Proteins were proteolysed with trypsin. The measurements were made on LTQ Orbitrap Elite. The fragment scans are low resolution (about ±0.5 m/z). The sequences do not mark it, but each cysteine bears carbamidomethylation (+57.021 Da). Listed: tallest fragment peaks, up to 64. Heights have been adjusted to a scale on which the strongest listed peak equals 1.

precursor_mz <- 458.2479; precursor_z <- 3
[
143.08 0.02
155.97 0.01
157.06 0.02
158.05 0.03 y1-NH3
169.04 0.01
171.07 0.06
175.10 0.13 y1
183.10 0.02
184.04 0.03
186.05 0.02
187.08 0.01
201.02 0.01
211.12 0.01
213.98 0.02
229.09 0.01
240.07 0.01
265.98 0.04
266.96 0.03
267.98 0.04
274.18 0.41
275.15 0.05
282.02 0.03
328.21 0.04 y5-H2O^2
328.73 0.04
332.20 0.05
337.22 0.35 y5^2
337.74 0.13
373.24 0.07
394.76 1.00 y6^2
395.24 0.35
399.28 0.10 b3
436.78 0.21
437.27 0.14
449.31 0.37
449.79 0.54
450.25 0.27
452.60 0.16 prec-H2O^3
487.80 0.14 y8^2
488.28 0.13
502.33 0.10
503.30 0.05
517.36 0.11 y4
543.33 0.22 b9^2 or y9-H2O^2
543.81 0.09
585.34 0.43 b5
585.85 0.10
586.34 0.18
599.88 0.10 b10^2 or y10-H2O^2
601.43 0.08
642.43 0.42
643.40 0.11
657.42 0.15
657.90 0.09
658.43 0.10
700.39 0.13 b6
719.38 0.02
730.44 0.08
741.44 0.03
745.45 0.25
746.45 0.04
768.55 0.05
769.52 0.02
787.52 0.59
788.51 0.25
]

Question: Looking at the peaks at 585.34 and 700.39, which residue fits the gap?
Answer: Measured gap 115.05 versus residue mass 115.03: a match to aspartate (D).

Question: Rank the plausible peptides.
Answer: RIEGEDRTQIR - very strong

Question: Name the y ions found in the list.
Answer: y1, y4, y5, y6 and y8.

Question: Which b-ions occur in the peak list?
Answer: b3, b5 and b6.

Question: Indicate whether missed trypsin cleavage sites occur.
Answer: After R1 and R7; 2 in total.

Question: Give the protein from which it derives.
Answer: Ribonuclease E (rne, A0A1E7YPE7), residues 141 to 151.